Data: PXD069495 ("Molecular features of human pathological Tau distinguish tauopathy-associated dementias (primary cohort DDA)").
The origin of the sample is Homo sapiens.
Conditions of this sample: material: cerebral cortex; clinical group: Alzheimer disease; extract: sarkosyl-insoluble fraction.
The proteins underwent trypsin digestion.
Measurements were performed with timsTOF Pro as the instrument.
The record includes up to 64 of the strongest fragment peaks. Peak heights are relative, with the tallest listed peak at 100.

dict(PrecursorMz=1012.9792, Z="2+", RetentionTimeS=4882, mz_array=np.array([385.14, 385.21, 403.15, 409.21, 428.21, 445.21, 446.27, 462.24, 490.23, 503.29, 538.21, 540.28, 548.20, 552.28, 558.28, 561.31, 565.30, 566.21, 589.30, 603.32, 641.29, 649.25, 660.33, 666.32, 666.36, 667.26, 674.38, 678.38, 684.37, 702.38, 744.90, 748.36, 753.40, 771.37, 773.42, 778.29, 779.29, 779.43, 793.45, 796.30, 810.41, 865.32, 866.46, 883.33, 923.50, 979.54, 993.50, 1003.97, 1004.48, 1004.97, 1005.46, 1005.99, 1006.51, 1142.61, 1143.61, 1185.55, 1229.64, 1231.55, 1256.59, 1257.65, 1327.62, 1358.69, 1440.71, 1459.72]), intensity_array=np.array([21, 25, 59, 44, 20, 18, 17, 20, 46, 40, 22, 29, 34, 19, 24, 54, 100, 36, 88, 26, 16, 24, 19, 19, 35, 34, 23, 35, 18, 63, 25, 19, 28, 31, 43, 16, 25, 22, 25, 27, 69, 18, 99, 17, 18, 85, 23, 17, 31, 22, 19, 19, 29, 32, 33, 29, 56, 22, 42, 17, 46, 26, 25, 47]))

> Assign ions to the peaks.
mz,ion
409.21,y3
565.30,y5
678.38,y6
779.43,y7
866.46,y8
979.54,y9
1142.61,y10
1229.64,y11
1358.69,y12
1459.72,y13
403.15,b4
566.21,b5
667.26,b6
796.30,b7
883.33,b8
385.14,b4-H2O
548.20,b5-H2O
649.25,b6-H2O
778.29,b7-H2O
865.32,b8-H2O
538.21,a5
1003.97,precursor-H2O++
385.21,internal-IGVD
1143.61,y10 13C

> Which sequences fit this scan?
ADDTYTESYISTIGVDFK (0.99)

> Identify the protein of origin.
Ras-related protein Rab-1A (RAB1A, P62820), residues 32 to 49; the same sequence is also encoded elsewhere (other genes: 1).

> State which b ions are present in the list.
b4, b5, b6, b7 and b8.

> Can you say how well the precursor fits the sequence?
Theoretical m/z = 1012.9704, thus error = +8.7 ppm.